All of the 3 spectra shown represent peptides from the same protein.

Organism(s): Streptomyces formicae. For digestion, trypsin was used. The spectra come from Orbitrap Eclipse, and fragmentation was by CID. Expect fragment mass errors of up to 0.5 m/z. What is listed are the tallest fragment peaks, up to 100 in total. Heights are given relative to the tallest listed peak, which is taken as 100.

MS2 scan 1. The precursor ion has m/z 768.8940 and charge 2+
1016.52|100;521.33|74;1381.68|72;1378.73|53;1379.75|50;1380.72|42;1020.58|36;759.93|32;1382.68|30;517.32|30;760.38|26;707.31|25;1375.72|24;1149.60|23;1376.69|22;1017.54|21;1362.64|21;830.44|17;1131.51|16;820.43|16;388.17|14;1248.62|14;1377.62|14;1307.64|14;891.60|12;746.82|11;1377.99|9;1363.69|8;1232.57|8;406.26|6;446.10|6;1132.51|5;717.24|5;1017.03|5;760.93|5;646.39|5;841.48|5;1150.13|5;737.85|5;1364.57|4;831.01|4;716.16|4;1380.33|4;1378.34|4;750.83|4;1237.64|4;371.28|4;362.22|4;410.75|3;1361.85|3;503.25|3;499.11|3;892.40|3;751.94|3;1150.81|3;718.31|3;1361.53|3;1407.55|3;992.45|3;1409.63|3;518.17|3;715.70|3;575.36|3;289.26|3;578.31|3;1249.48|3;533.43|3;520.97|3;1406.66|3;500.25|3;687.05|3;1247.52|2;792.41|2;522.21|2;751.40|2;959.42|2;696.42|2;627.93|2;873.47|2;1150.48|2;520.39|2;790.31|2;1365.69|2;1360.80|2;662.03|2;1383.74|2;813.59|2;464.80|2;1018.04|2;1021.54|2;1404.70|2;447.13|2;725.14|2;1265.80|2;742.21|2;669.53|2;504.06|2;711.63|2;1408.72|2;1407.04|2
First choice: (+304.21)-TDGELAEEVNR (prob. 99%)
Identified fragments:
1016.52,y9
521.33,b2
1020.58,b7
759.93,p-H2O++
517.32,y4
707.31,b4
1149.60,b8
1362.64,b10
830.44,y7
1131.51,y10
820.43,b5
388.17,y3
1248.62,b9
891.60,b6
1363.69,b10 isotope
406.26,b1
1132.51,y10 isotope
646.39,y5
371.28,y3-NH3
503.25,b2-H2O
892.40,b6 isotope
518.17,y4 isotope
289.26,y2
578.31,b3
1249.48,b9 isotope
792.41,a5
522.21,b2 isotope
959.42,y8
873.47,b6-H2O
1021.54,b7 isotope

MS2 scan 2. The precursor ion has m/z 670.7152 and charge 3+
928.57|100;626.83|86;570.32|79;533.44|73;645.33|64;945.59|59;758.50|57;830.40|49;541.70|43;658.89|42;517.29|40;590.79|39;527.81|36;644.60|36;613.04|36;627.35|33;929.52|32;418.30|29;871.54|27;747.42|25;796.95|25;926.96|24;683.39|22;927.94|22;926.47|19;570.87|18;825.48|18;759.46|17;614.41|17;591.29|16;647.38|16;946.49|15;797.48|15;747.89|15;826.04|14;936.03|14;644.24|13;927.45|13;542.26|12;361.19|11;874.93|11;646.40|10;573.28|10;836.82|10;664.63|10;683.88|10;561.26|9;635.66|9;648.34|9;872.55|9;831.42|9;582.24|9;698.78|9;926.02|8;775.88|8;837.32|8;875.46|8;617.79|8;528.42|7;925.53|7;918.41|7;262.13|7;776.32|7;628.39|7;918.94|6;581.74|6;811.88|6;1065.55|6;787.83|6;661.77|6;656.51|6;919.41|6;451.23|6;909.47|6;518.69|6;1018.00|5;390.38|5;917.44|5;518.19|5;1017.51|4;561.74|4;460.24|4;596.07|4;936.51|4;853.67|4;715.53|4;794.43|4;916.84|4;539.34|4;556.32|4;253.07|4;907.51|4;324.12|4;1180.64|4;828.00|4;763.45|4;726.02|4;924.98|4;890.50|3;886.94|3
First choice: (+304.21)-LPVTDDHGLLQGVVSR (prob. 99%)
Identified fragments:
928.57,y9
626.83,b9++
570.32,b8++
533.44,y10++
645.33,y6
945.59,b6
758.50,y7
830.40,b5
541.70,b7++
517.29,y5
590.79,y11++
929.52,y9 isotope
418.30,b1
871.54,y8
747.42,b11++
796.95,y15++
683.39,b10++
825.48,b13++
759.46,y7 isotope
614.41,b3
946.49,b6 isotope
361.19,y3
874.93,b14++
646.40,y6 isotope
561.26,b8-H2O++
872.55,y8 isotope
831.42,b5 isotope
698.78,y13++
775.88,b12++
262.13,y2
390.38,a1
518.19,y5 isotope
460.24,y4
715.53,b4
1180.64,y11

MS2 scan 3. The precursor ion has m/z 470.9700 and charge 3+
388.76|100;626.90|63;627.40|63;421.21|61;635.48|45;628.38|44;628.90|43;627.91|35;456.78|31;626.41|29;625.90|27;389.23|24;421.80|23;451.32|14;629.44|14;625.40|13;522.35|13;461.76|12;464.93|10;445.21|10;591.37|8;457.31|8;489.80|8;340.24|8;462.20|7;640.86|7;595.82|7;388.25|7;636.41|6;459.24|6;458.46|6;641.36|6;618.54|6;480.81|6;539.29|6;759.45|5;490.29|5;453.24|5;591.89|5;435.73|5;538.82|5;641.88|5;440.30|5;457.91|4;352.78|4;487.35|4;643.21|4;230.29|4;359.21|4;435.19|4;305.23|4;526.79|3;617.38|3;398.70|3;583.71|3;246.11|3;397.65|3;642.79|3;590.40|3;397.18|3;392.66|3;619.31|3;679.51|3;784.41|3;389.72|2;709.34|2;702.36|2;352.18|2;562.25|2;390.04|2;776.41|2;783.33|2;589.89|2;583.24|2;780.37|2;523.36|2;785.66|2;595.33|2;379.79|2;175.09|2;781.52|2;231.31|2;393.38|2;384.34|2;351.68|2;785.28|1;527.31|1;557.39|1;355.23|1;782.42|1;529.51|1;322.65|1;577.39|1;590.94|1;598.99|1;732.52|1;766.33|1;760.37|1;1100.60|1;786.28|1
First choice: (+304.21)-RLSDLAK(+304.21) (prob. 90%)
Identified fragments:
388.76,b4++
635.48,y3
451.32,y1
522.35,y2
464.93,p-H2O+++
445.21,b5++
636.41,y3 isotope
480.81,b6++
776.41,b4
523.36,y2 isotope

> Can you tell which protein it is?
Inosine-5'-monophosphate dehydrogenase (KY5_7226, A0A291QL94).

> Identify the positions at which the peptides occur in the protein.
RLSDLAK (77-83), LPVTDDHGLLQGVVSR (121-136), TDGELAEEVNR (146-156).

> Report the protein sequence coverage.
34 of its 217 residues (16%).